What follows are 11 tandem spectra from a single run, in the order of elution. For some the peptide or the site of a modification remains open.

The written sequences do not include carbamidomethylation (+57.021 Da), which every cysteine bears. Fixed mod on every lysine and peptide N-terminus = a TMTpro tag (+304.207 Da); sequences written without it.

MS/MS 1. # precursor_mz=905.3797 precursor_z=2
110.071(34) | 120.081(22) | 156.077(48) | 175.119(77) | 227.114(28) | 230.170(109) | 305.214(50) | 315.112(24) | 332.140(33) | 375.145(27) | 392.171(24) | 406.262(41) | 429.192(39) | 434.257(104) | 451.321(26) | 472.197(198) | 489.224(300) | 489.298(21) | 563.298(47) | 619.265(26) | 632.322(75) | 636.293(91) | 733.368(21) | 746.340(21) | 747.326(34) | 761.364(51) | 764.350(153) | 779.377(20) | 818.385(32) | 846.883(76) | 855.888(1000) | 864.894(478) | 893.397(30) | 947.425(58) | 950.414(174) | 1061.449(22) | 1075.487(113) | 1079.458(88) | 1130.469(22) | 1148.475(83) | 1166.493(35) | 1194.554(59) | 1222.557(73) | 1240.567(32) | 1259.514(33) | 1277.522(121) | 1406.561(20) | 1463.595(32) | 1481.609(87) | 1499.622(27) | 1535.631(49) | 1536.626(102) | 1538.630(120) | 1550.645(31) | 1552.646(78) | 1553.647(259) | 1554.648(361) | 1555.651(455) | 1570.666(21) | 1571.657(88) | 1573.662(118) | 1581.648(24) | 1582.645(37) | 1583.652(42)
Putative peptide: EES[Phospho]EGEQFPGCR at M+1
Conf.: 99%
Modifications: phosphorylation on S3 | Theoretical neutral mass: 1807.7409 Da | Protein's organism: Homo sapiens
Interpreted peaks: imm F at 120.081; y1 at 175.119; tag ion at 305.214; internal PGC at 315.112; y3-17 at 375.145; y3 at 392.171; a1 at 406.262; b1 at 434.257; y4-17 at 472.197; y4 at 489.224; b2 at 563.298; y5-17 at 619.265; b3-98 at 632.322; y5 at 636.293; y6-17 at 747.326; b4-98 at 761.364; y6 at 764.350; b5-98 at 818.385; precursor-98^2+ at 855.888; y7 at 893.397; b6-98 at 947.425; y8 at 950.414; y9-18 at 1061.449; b7-98 at 1075.487; y9 at 1079.458; y10-98 at 1148.475; b8-98 at 1222.557; y11-98 at 1277.522

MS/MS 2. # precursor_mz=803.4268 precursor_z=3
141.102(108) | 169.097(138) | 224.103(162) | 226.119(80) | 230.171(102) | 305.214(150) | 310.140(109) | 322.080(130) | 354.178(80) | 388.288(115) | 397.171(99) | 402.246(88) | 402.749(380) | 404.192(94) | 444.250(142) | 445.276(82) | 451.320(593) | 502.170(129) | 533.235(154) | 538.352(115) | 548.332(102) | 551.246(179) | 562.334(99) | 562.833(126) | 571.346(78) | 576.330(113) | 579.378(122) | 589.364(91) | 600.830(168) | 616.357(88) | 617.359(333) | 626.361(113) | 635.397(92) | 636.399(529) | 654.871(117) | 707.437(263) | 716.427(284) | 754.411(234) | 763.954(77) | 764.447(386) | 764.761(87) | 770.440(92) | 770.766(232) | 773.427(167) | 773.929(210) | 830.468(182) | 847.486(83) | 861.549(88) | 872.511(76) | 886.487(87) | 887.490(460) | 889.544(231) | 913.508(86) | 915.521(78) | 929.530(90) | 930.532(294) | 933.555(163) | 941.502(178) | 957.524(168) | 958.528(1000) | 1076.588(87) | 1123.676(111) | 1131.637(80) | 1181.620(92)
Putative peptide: RVSLEPHQGPGT[Phospho]PESK at M+1
Conf.: 99%
Modifications: phosphorylation on T12 | Theoretical neutral mass: 2406.2554 Da | Protein's organism: Homo sapiens
Interpreted peaks: tag ion at 305.214; b5^2+ at 445.276; y1 at 451.320; y2 at 538.352; b7^2+ at 562.334; b7^2+ 13C at 562.833; b8-18^2+ at 617.359; b8^2+ at 626.361; b9^2+ at 654.871; y4 at 764.447; precursor-98^3+ at 770.440; b12-98^2+ at 773.427; b12-98^2+ 13C at 773.929; y5-98 at 847.486; a5 at 861.549; b5-17 at 872.511; b5 at 889.544

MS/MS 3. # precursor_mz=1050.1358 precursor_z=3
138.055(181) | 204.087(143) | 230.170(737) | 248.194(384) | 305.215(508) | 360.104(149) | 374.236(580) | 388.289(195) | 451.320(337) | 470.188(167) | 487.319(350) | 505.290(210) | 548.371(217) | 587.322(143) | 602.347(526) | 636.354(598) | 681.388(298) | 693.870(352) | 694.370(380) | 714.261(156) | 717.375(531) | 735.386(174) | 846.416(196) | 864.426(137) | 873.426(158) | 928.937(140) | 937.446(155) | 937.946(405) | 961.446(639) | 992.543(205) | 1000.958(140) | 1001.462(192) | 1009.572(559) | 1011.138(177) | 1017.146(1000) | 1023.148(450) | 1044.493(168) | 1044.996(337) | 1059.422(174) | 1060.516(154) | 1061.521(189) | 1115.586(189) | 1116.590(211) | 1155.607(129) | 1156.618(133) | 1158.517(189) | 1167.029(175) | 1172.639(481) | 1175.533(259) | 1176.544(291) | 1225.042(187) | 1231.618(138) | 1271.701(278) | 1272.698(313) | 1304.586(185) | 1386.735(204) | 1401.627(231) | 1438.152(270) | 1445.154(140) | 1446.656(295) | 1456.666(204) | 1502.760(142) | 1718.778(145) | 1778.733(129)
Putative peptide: S[Phospho]IDDEDVDENEDDVYGNSSGRK at M+2
Conf.: 75%
Lower-ranked matches: S[Phospho]IDDEDVDEN[Deamidated]EDDVYGNSSGRK at M+1 (prob. 25%)
Interpreted peaks, taking the likeliest candidate: tag ion at 305.215; internal DDE at 360.104; y1 at 451.320; b2-98 at 487.319; y7^2+ at 505.290; b3-98 at 602.347; y9^2+ at 636.354; y10^2+ at 693.870; y10^2+ 13C at 694.370; b4-98 at 717.375; b5-98 at 846.416; y14-17^2+ at 928.937; y14^2+ at 937.446; y14^2+ 13C at 937.946; b6-98 at 961.446; y7-17 at 992.543; y7 at 1009.572; y16^2+ at 1044.493; y16^2+ 13C at 1044.996; b6 at 1059.422; b7-98 at 1060.516; b7-98 13C at 1061.521; y8-17 at 1155.607; y8-17 13C at 1156.618; y8 at 1172.639; b8-98 at 1175.533; b8-98 13C at 1176.544; y9 at 1271.701; y9 13C at 1272.698; b9-98 at 1304.586; y10 at 1386.735

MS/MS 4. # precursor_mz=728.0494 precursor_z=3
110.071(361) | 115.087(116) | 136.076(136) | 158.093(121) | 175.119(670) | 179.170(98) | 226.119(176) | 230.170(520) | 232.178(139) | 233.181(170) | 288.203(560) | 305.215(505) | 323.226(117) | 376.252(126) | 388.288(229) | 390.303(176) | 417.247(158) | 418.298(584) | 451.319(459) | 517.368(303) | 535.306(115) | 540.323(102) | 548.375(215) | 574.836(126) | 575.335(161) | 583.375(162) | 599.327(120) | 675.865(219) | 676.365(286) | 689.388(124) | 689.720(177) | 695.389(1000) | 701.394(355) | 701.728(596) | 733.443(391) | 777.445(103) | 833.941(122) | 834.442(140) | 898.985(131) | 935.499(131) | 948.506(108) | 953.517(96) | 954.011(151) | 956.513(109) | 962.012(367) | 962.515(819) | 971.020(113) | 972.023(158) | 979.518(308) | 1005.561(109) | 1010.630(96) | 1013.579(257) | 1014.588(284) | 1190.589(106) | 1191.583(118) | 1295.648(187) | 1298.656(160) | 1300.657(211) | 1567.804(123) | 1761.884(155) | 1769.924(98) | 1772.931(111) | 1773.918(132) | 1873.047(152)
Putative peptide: IVTDSDS[Phospho]KTEELR at M+1
Conf.: 95%
Modifications: phosphorylation on S7 | Theoretical neutral mass: 2180.1223 Da | Protein's organism: Homo sapiens
Interpreted peaks: y1-17 at 158.093; y1 at 175.119; y2 at 288.203; tag ion at 305.215; a1 at 390.303; y3 at 417.247; b1 at 418.298; b2 at 517.368; y6^2+ at 540.323; y7-98^2+ at 574.836; y7-98^2+ 13C at 575.335; y9-98^2+ at 675.865; y9-98^2+ 13C at 676.365; b4 at 733.443; b6 at 935.499

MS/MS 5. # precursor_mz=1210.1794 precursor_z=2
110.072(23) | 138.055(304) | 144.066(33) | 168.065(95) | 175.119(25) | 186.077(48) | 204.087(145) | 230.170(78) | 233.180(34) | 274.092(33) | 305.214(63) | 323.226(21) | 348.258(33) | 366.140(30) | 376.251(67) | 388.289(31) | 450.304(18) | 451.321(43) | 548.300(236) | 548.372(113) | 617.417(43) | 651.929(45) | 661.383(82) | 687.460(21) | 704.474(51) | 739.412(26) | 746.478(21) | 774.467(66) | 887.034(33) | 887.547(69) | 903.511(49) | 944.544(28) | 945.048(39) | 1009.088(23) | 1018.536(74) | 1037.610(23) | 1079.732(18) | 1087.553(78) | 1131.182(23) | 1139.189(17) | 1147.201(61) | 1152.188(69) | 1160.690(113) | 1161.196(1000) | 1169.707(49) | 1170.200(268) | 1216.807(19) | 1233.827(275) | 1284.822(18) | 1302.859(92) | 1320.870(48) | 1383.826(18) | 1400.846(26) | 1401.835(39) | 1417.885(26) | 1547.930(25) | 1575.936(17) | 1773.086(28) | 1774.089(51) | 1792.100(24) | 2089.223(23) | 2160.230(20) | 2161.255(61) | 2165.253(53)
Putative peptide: AGDLLEDS[Phospho]PKRPK at M+1
Conf.: 99%
Modifications: phosphorylation on S8 | Theoretical neutral mass: 2417.3501 Da | Protein's organism: Homo sapiens
Interpreted peaks: tag ion at 305.214; a1 at 348.258; b1 at 376.251; y1 at 451.321; b3 at 548.300; y2 at 548.372; y6-98^2+ at 651.929; b4 at 661.383; y3 at 704.474; a5 at 746.478; b5 at 774.467; b6 at 903.511; b7 at 1018.536; b8-98 at 1087.553; precursor-98^2+ at 1160.690; precursor-98^2+ 13C at 1161.196; y5-17 at 1216.807; y5 at 1233.827; y6-98 at 1302.859; y7-98 at 1417.885; y10-98 at 1773.086; y10-98 13C at 1774.089

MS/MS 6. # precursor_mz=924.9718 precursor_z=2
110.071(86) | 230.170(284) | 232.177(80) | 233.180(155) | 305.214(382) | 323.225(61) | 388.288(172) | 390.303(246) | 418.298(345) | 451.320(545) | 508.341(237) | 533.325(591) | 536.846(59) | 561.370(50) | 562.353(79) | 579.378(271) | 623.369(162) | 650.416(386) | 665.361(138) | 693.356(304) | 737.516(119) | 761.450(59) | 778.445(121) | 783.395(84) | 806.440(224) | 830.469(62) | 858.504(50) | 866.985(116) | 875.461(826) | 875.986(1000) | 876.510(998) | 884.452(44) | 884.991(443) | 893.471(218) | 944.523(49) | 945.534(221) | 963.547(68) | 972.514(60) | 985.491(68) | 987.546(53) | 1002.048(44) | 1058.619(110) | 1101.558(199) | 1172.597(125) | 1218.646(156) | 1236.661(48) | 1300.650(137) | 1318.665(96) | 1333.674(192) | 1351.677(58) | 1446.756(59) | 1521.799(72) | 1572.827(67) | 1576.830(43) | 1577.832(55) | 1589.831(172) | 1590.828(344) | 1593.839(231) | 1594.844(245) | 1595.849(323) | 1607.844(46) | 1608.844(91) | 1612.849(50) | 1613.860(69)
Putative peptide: IDCLS[Phospho]PEAQK
Conf.: 99%
Modifications: phosphorylation on S5 | Theoretical neutral mass: 1847.9349 Da | Protein's organism: Homo sapiens
Interpreted peaks: tag ion at 305.214; a1 at 390.303; b1 at 418.298; y1 at 451.320; b2 at 533.325; y2-18 at 561.370; y2-17 at 562.353; y2 at 579.378; y3 at 650.416; a3 at 665.361; b3 at 693.356; y4-18 at 761.450; a4 at 778.445; b4 at 806.440; y5-18 at 858.504; b5-98 at 875.461; precursor-98^2+ at 875.986; y5 at 876.510; y6-98 at 945.534; b6-98 at 972.514; y7-98 at 1058.619; b7-98 at 1101.558; b8-98 at 1172.597; y8-98 at 1218.646; b9-98 at 1300.650; y9-98 at 1333.674

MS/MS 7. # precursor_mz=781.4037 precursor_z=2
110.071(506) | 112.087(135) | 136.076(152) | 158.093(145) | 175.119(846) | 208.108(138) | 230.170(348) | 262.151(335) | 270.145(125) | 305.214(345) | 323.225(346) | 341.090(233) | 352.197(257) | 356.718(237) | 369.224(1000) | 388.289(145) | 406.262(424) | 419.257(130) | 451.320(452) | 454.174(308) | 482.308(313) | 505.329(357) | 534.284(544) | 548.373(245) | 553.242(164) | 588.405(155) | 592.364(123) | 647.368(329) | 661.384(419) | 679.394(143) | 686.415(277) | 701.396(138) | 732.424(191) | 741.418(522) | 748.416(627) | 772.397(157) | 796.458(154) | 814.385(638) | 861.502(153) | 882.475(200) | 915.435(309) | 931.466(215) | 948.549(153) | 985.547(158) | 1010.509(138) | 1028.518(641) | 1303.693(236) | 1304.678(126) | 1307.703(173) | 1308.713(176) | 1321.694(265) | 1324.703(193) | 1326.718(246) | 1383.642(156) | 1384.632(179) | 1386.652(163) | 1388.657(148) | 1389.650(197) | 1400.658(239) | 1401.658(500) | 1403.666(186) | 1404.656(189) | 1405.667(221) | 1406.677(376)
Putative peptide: NDITPY[Phospho]LVSR
Conf.: 98%
Modifications: phosphorylation on Y6 | Theoretical neutral mass: 1560.7874 Da | Protein's organism: Homo sapiens
Interpreted peaks: imm R-17 at 112.087; imm Y at 136.076; y1-17 at 158.093; y1 at 175.119; y2 at 262.151; tag ion at 305.214; b1 at 419.257; internal PY[Phospho]L at 454.174; b2 at 534.284; internal PY[Phospho]LV at 553.242; b3 at 647.368; b4 at 748.416; precursor-18^2+ at 772.397; y6 at 814.385; y7 at 915.435; y8-18 at 1010.509; y8 at 1028.518

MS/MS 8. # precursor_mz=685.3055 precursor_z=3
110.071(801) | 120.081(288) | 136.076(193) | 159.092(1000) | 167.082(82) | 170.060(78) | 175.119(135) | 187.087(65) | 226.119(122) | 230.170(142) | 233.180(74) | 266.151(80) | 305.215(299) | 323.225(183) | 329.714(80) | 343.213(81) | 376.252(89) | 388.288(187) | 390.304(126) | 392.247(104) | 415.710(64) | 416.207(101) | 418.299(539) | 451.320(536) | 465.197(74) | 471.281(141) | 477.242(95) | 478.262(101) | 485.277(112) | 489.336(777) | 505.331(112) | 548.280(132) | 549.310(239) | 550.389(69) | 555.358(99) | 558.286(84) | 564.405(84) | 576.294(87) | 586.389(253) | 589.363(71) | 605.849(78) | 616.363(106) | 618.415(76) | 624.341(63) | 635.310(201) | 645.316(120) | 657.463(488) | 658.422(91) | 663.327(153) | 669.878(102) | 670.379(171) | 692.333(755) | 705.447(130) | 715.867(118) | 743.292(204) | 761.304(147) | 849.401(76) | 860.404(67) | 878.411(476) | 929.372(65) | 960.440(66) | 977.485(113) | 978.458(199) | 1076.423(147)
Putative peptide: SS[Phospho]DSWEVWGSASTNR at M+1
Conf.: 95%
Modifications: phosphorylation on S2 | Theoretical neutral mass: 2051.8911 Da | Protein's organism: Homo sapiens
Interpreted peaks: imm W at 159.092; y1 at 175.119; tag ion at 305.215; b1 at 392.247; y4 at 477.242; y5 at 548.280; b3-98 at 576.294; y6 at 635.310; b4-98 at 663.327; y7 at 692.333; b4-18 at 743.292; b4 at 761.304; b5-98 at 849.401; y8-18 at 860.404; y8 at 878.411; b5-18 at 929.372; y9 at 977.485; b6-98 at 978.458; b6 at 1076.423

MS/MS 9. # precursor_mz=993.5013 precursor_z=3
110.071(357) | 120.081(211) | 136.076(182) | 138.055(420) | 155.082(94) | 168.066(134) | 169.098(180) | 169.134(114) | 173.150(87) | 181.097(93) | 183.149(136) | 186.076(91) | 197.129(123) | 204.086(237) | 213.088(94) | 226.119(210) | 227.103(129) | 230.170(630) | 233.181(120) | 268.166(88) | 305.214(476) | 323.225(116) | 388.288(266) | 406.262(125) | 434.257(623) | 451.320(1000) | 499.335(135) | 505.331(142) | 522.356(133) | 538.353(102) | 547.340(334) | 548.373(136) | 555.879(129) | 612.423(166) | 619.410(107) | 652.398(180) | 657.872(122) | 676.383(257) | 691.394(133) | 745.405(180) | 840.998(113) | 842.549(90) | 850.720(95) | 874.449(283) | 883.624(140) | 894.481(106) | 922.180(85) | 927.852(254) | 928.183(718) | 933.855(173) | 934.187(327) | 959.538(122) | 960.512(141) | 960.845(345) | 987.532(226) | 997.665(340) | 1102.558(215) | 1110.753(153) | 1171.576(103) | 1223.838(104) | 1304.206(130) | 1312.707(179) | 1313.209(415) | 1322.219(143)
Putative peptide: EIES[Phospho]EIDS[Phospho]EEELINKK at M+1
Conf.: 99%
Modifications: phosphorylation on S4 and phosphorylation on S8 | Theoretical neutral mass: 2976.4803 Da | Protein's organism: Homo sapiens
Interpreted peaks: tag ion at 305.214; a1 at 406.262; b1 at 434.257; y1 at 451.320; y3^2+ at 499.335; b2 at 547.340; y4^2+ at 555.879; y5^2+ at 612.423; b3 at 676.383; b4-98 at 745.405; b5-98 at 874.449; y2 at 883.624; precursor-98^3+ at 960.512; precursor-98^3+ 13C at 960.845; b6-98 at 987.532; y3 at 997.665; b7-98 at 1102.558; y4 at 1110.753; y5 at 1223.838

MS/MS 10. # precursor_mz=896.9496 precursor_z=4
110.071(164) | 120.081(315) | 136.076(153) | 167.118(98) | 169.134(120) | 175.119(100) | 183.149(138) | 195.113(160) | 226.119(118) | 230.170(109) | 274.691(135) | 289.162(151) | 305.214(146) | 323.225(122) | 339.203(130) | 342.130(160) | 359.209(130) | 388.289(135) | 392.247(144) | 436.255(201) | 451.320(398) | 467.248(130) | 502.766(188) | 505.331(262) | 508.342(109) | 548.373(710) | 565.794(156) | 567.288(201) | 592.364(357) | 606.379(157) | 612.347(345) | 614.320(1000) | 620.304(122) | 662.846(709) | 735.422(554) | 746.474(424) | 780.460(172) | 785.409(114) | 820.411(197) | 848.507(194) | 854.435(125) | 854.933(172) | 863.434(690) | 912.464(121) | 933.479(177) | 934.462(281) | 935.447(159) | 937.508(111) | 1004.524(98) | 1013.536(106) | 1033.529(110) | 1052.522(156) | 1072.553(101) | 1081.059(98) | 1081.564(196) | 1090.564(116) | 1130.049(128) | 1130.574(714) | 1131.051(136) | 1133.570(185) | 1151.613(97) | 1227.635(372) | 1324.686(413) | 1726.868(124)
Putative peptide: SLSPEDAESLSVLSVPS[Phospho]PDTAN[Deamidated]QEPTPK
Conf.: 45%
Lower-ranked matches: SLSPEDAESLSVLSVPS[Phospho]PDTANQEPTPK at M+1 (prob. 10%); SLSPEDAES[Phospho]LSVLSVPSPDTANQEPTPK at M+1 (prob. 10%); SLSPEDAESLSVLSVPS[Phospho]PDTANQ[Deamidated]EPTPK (prob. 10%)
Interpreted peaks, taking the likeliest candidate: y2^2+ at 274.691; tag ion at 305.214; internal PED at 342.130; b1 at 392.247; y1 at 451.320; b2 at 505.331; y2 at 548.373; b3 at 592.364; y4 at 746.474; b6 at 933.479; b7 at 1004.524; b8 at 1133.570

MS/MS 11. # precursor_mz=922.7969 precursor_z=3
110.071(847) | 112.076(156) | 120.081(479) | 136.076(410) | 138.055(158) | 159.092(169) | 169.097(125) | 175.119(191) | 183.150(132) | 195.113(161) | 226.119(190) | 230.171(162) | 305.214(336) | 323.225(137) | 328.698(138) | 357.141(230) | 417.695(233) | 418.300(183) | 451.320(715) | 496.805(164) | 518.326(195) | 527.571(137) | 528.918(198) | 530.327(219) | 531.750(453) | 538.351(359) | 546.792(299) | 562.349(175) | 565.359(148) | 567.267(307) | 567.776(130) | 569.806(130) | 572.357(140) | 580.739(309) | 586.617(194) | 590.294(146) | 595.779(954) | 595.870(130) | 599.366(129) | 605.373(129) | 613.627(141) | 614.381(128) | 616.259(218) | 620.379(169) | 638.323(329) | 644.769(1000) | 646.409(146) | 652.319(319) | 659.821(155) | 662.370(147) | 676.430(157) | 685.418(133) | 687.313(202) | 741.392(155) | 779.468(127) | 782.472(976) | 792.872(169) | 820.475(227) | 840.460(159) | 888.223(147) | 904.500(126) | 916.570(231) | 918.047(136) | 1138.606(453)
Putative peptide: GS[Phospho]VHS[Phospho]LDAGLLLPSGDPFSK at M+1
Conf.: 99%
Modifications: phosphorylation on S2 and phosphorylation on S5 | Theoretical neutral mass: 2764.3735 Da | Protein's organism: Homo sapiens
Interpreted peaks: imm H at 110.071; imm F at 120.081; tag ion at 305.214; internal PSGD at 357.141; b5-98^2+ at 417.695; y1 at 451.320; b3-98 at 530.327; b7-98^2+ at 531.750; y2 at 538.351; b8-98^2+ at 567.267; y8^2+ at 569.806; b7^2+ at 580.739; b9-98^2+ at 595.779; b8^2+ at 616.259; b9^2+ at 644.769; b10-98^2+ at 652.319; y3 at 685.418; y4 at 782.472; y8 at 1138.606

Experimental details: This sample is of Homo sapiens origin. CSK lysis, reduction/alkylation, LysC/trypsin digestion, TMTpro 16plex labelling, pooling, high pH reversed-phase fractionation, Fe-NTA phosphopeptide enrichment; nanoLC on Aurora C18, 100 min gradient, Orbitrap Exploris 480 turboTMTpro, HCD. The enzyme used for digestion was trypsin. MS2 spectra: HCD, acquired on Orbitrap Exploris 480.